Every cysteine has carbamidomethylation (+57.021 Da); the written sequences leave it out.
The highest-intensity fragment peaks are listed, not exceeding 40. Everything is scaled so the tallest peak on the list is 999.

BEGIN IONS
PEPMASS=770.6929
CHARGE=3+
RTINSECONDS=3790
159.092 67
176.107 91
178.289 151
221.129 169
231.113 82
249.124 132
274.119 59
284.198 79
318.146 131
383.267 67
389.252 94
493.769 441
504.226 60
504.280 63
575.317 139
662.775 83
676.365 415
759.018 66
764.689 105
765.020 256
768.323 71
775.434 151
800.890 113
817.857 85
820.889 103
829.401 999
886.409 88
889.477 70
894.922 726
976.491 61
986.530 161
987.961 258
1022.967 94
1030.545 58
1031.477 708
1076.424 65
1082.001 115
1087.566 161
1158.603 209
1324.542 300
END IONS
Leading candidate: FTSWMGGDRDGNPNVTADITR (0.99)
Mods: none | Elemental formula: C97H148N30O34S | Calculated monoisotopic mass: 2309.0495 Da | Precursor error: +3.2 ppm | Matched intensity: 86% | Bond coverage: 13 of 20 | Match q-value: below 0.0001 | Protein's organism: Escherichia coli
Peaks accounted for: 389.25 -> y3, 504.28 -> y4, 575.32 -> y5, 676.37 -> y6, 775.43 -> y7, 889.48 -> y8, 986.53 -> y9, 493.77 -> y9²⁺, 800.89 -> y15²⁺, 829.40 -> y16²⁺, 894.92 -> y17²⁺, 987.96 -> y18²⁺, 1031.48 -> y19²⁺, 1082.00 -> y20²⁺, 249.12 -> b2, 1324.54 -> b12, 662.78 -> b12²⁺, 768.32 -> b14²⁺, 817.86 -> b15²⁺, 820.89 -> y16-NH3²⁺, 886.41 -> y17-NH3²⁺, 1022.97 -> y19-NH3²⁺, 231.11 -> b2-H2O, 318.15 -> b3-H2O, 504.23 -> b4-H2O, 221.13 -> a2, 764.69 -> prec-H2O³⁺, 765.02 -> prec-NH3³⁺, 274.12 -> internal-SW, 159.09 -> W immonium

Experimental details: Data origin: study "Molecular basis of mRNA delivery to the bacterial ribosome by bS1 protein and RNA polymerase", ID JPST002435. The material is from Escherichia coli. Conditions of this sample: fraction: peptide SEC fraction 10. The proteins underwent trypsin digestion. Instrument: Orbitrap Fusion Lumos, HCD.